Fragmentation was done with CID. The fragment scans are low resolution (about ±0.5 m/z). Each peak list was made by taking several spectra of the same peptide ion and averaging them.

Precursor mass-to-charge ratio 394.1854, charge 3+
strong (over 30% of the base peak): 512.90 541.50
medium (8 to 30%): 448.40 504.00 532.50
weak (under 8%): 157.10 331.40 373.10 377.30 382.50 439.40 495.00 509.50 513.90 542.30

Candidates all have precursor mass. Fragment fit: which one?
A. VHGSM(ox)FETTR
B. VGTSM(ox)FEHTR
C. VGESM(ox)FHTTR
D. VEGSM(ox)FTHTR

C. b and y ions with a match: 3 for A, 5 for B, 9 for C and 6 for D.

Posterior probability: 99%
Peak assignments:
| m/z | ion |
|---|---|
| 541.50 | y9^2+ |
| 512.90 | y8^2+ |
| 448.40 | y7^2+ |
| 504.00 | b9^2+ or y8-H2O^2+ |
| 532.50 | y9-H2O^2+ |
| 373.10 | b4 |